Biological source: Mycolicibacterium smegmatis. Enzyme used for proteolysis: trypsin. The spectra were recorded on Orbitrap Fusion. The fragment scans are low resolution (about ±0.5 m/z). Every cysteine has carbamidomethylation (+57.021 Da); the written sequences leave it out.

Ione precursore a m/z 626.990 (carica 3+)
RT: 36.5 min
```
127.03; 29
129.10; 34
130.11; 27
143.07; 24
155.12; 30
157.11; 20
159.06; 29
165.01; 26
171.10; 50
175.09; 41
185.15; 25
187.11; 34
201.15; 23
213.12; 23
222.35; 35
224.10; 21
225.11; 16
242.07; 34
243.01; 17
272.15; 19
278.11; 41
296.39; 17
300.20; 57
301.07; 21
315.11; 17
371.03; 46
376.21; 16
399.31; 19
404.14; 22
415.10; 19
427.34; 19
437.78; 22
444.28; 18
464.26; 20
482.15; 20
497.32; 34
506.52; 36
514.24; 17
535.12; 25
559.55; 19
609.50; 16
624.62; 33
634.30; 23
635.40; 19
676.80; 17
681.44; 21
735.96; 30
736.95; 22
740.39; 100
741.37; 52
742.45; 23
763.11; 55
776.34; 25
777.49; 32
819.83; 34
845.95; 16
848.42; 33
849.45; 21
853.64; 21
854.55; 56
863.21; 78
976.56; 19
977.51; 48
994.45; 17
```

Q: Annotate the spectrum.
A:
175.09  y1
444.28  y3
559.55  y4
437.78  y7^2+
506.52  y8^2+
371.03  y9^3+
624.62  y10^2+
681.44  y11^2+
763.11  y12^2+
819.83  y13^2+
863.21  y14^2+
155.12  b2
242.07  b3
157.11  y1-H2O
427.34  y3-NH3
224.10  b3-H2O
127.03  a2

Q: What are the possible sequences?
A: GPSLYNHVHSLDDLRR
Confidence: 99%
Not ruled out: nothing close

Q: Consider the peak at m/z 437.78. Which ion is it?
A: The peak at m/z 437.78 is y7^2+: the last 7 residues (SLDDLRR), charge 2+.